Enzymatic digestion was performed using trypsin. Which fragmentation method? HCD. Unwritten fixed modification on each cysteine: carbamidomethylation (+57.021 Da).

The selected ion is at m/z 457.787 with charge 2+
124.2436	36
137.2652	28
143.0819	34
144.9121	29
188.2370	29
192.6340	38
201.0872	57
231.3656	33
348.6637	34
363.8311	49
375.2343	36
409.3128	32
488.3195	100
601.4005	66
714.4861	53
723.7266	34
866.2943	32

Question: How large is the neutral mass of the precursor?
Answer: Subtract 1.00728 from the m/z and multiply the result by 2: 913.559 Da.

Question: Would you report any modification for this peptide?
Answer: Negative.

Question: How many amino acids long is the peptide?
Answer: It contains 8 residues.

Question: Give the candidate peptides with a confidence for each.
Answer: EALILSLR (confidence 98%)

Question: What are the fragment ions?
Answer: b2 at 201.0872, y3 at 375.2343, y4 at 488.3195, y5 at 601.4005, y6 at 714.4861

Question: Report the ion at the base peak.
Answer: Identity of m/z 488.3195: y4 - the last 4 residues (LSLR), charge 1+.

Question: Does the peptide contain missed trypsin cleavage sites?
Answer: The peptide contains none.

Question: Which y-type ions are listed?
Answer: y3, y4, y5 and y6.

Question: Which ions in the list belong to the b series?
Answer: b2.